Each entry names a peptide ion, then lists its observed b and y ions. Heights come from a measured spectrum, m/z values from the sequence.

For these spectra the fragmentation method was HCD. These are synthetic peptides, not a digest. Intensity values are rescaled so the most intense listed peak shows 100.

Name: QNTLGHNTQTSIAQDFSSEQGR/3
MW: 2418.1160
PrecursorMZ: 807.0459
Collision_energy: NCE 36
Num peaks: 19
175.119 20 y1
232.140 17 y2
243.109 13 b2
344.156 6 b3
360.199 35 y3
433.709 7 b8²⁺
489.242 21 y4
497.739 5 b9²⁺
576.274 35 y5
663.306 68 y6
765.364 5 b7
810.374 100 y7
866.411 13 b8
925.401 84 y8
1053.460 56 y9
1124.497 87 y10
1237.581 14 y11
1324.613 6 y12
1425.661 5 y13

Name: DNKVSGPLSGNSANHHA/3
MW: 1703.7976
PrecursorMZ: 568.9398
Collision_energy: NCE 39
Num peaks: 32
227.114 71 y2
230.077 14 b2
239.611 1 y4²⁺
275.130 20 y5²⁺
301.151 6 b6²⁺
318.646 9 y6²⁺
349.677 10 b7²⁺
358.172 11 b3
364.173 37 y3
375.668 5 y7²⁺
404.178 6 y8²⁺
406.219 3 b8²⁺
447.694 9 y9²⁺
449.735 2 b9²⁺
457.241 28 b4
478.216 22 y4
504.236 1 y10²⁺
544.273 10 b5
549.253 24 y5
552.763 9 y11²⁺
601.294 100 b6
624.789 3 y13²⁺
636.285 30 y6
698.347 2 b7
750.328 14 y7
807.349 29 y8
811.431 6 b8
894.381 42 y9
955.484 1 b10
1007.465 6 y10
1104.518 1 y11
1248.572 1 y13

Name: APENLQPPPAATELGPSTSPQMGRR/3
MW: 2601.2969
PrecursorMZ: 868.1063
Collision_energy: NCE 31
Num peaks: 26
169.097 3 b2
175.119 5 y1
298.140 3 b3
412.183 6 b4
525.267 8 b5
587.293 1 y11²⁺
643.835 2 y12²⁺
653.325 7 b6
708.357 1 y13²⁺
744.393 1 y6
750.378 1 b7
758.880 1 y14²⁺
794.399 1 y15²⁺
829.918 1 y16²⁺
878.444 6 y17²⁺
926.970 18 y18²⁺
944.484 1 b9
975.497 100 y19²⁺
1039.526 9 y20²⁺
1096.068 5 y21²⁺
1116.558 1 y10
1153.089 4 y22²⁺
1173.579 1 y11
1214.600 1 b24²⁺
1217.611 3 y23²⁺
1286.663 1 y12

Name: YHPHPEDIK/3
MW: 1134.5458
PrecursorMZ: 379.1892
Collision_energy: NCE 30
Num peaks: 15
147.113 72 y1
260.197 79 y2
268.124 8 b4²⁺
301.130 100 b2
301.163 16 y5²⁺
369.693 11 y6²⁺
375.224 16 y3
381.172 7 b6²⁺
418.219 16 y7²⁺
438.685 17 b7²⁺
504.266 13 y4
535.241 8 b4
601.319 66 y5
738.378 9 y6
835.431 7 y7

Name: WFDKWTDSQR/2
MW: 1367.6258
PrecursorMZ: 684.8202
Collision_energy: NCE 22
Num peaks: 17
175.119 11 y1
334.155 26 b2
390.210 100 y3
449.182 26 b3
460.733 17 y7²⁺
505.237 15 y4
518.246 53 y8²⁺
577.277 36 b4
591.781 28 y9²⁺
606.284 62 y5
763.356 25 b5
792.363 94 y6
864.404 5 b6
920.458 17 y7
979.431 55 b7
1035.485 55 y8
1194.521 6 b9

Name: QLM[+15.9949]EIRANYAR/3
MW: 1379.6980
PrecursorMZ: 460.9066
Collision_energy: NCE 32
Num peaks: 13
175.119 18 y1
205.113 1 y3²⁺
242.150 2 b2
246.156 7 y2
375.704 46 y6²⁺
409.219 9 y3
432.246 100 y7²⁺
496.767 82 y8²⁺
523.262 7 y4
570.285 49 y9²⁺
594.299 18 y5
603.800 1 b10²⁺
626.827 11 y10²⁺

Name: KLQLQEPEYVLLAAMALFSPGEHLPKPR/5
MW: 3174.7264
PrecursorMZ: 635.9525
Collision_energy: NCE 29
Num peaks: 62
175.119 1 y1
242.186 4 b2
249.163 1 y4²⁺
272.172 6 y2
305.705 1 y5²⁺
306.197 7 b5²⁺
344.198 11 y9³⁺
370.245 12 b3
370.719 5 b6²⁺
373.209 6 y10³⁺
374.235 2 y6²⁺
400.267 1 y3
419.245 4 b7²⁺
422.231 4 y11³⁺
438.756 1 y7²⁺
459.926 4 y12³⁺
467.267 6 y8²⁺
483.329 14 b4
483.605 2 y13³⁺
483.766 5 b8²⁺
497.319 24 y4
515.793 97 y9²⁺
527.285 6 y14³⁺
550.964 3 y15³⁺
559.309 77 y10²⁺
565.298 14 b9²⁺
574.643 3 y16³⁺
610.404 4 y5
611.388 16 b5
612.338 5 y17³⁺
614.832 17 b10²⁺
632.844 100 y11²⁺
650.033 3 y18³⁺
671.374 13 b11²⁺
689.385 52 y12²⁺
724.904 51 y13²⁺
727.916 10 b12²⁺
737.410 1 y20³⁺
740.430 33 b6
747.462 4 y6
763.435 13 b13²⁺
790.424 22 y14²⁺
798.953 9 b14²⁺
812.775 6 y22³⁺
825.943 19 y15²⁺
861.461 22 y16²⁺
864.474 1 b15²⁺
876.505 1 y7
899.992 1 b16²⁺
918.003 9 y17²⁺
933.526 1 y8
966.525 18 b8
974.545 7 y18²⁺
1024.080 1 y19²⁺
1030.579 7 y9
1105.611 2 y20²⁺
1117.611 4 y10
1129.589 10 b9
1228.657 7 b10
1264.680 2 y11
1341.741 2 b11
1377.764 1 y12

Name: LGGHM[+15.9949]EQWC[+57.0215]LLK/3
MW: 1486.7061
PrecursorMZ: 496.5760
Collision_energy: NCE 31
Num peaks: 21
147.113 34 y1
171.113 8 b2
256.618 4 b5²⁺
260.197 29 y2
365.193 5 b4
373.281 14 y3
385.169 4 b7²⁺
478.208 4 b8²⁺
533.312 34 y4
558.224 6 b9²⁺
630.797 27 y9²⁺
641.271 6 b6
659.308 11 y10²⁺
687.818 100 y11²⁺
719.391 37 y5
769.330 15 b7
847.449 10 y6
976.492 18 y7
1115.440 9 b9
1123.527 18 y8
1228.524 4 b10

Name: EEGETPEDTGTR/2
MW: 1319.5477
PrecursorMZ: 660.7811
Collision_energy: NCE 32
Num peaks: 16
175.119 2 y1
259.092 15 b2
276.167 1 y2
316.114 6 b3
333.188 6 y3
388.183 26 y7²⁺
434.236 20 y4
438.707 10 y8²⁺
445.157 3 b4
546.204 2 b5
549.263 12 y5
678.305 12 y6
775.358 100 y7
876.406 28 y8
1005.448 3 y9
1062.470 22 y10

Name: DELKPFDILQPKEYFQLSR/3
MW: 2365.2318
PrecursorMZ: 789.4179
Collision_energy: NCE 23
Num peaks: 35
175.119 1 y1
245.077 17 b2
262.151 1 y2
358.161 13 b3
375.235 1 y3
471.738 1 y7²⁺
479.748 1 b8²⁺
486.256 4 b4
503.294 1 y4
536.290 2 b9²⁺
584.311 23 y9²⁺
600.319 1 b10²⁺
648.341 3 y10²⁺
648.845 2 b11²⁺
650.362 1 y5
704.883 1 y11²⁺
761.425 19 y12²⁺
777.414 4 b13²⁺
813.425 3 y6
818.938 1 y13²⁺
845.404 9 b7
858.946 1 b14²⁺
892.473 3 y14²⁺
932.480 2 b15²⁺
940.999 100 y15²⁺
942.468 5 y7
958.488 6 b8
1005.046 7 y16²⁺
1053.051 1 b17²⁺
1061.588 3 y17²⁺
1071.572 5 b9
1167.616 13 y9
1199.631 6 b10
1295.674 1 y10
1296.683 1 b11

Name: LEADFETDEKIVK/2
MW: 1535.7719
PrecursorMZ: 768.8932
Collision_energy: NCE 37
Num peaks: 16
147.113 26 y1
243.134 100 b2
246.181 19 y2
314.171 9 b3
359.265 11 y3
429.198 9 b4
487.360 15 y4
554.798 9 y9²⁺
616.403 18 y5
731.430 11 y6
832.477 30 y7
961.520 22 y8
1108.589 17 y9
1178.521 6 b10
1223.615 12 y10
1294.652 16 y11

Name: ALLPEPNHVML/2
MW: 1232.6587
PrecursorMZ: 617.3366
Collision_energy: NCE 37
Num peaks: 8
132.102 28 y1
185.128 100 b2
263.142 17 y2
298.213 7 b3
499.270 11 y4
710.365 43 y6
839.408 10 y7
936.461 25 y8